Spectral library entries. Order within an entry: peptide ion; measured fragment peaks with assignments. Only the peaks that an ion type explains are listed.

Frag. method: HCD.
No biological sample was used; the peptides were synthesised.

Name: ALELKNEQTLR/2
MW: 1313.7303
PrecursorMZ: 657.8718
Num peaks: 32
102.055 43 immonium E
157.133 481 a2
175.119 225 y1
185.128 677 b2
197.128 31 int(TL-H2O)
215.138 62 int(TL)
242.185 115 int(LK)
243.133 99 int(LE)
288.203 117 y2
314.171 551 b3
389.248 76 y3
427.254 71 b4
436.235 49 y7-NH3++
444.749 181 y7++
501.290 276 y8++
517.311 138 y4
556.806 295 y9-H2O++
565.812 210 y9++
622.354 175 y10++
628.345 43 y5-H2O
646.352 191 y5
649.365 256 prec-NH3++
669.386 41 b6
742.379 52 y6-H2O
743.372 55 y6-NH3
760.394 999 y6
871.464 47 y7-NH3
888.490 721 y7
1001.574 395 y8
1112.609 32 y9-H2O
1113.604 33 y9-H2O M+1
1130.621 341 y9
Match confidence: 0.99